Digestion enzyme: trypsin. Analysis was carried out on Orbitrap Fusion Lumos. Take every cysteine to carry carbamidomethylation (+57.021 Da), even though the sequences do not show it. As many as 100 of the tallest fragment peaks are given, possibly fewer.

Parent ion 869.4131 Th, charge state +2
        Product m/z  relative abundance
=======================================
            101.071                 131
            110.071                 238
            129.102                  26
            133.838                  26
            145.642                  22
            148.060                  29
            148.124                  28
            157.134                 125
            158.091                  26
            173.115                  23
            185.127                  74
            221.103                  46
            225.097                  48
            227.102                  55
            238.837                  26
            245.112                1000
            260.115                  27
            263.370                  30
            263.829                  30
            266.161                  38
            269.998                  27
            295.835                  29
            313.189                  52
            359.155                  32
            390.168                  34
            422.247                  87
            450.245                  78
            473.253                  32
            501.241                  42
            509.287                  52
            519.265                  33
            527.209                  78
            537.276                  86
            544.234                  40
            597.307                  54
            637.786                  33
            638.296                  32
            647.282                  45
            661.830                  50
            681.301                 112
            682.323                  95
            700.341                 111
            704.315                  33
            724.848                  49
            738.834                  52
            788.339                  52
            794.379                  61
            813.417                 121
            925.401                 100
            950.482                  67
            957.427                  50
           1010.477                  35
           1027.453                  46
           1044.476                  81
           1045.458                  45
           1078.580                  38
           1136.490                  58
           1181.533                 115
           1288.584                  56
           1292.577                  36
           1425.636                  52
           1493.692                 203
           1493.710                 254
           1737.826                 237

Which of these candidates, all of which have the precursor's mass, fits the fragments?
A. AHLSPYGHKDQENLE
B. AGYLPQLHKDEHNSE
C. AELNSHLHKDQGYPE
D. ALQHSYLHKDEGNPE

Pick D, ALQHSYLHKDEGNPE.

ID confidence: 0.99
Fragment assignments:
m/z 101.071: Q immonium
m/z 110.071: H immonium
m/z 148.060: y1
m/z 157.134: a2
m/z 185.127: b2
m/z 225.097: int(HS)
m/z 227.102: y2-H2O
m/z 245.112: y2
m/z 266.161: int(HK)
m/z 313.189: b3
m/z 359.155: y3
m/z 422.247: a4
m/z 450.245: b4
m/z 501.241: int(HSYL)
m/z 519.265: b5-H2O
m/z 527.209: y5-H2O
m/z 537.276: b5
m/z 597.307: b10++
m/z 661.830: b11++
m/z 682.323: b6-H2O
m/z 700.341: b6
m/z 704.315: y12-H2O++
m/z 738.834: b13-NH3++
m/z 788.339: y7
m/z 813.417: b7
m/z 925.401: y8
m/z 950.482: b8
m/z 1078.580: b9
m/z 1288.584: y11
m/z 1425.636: y12
m/z 1493.710: b13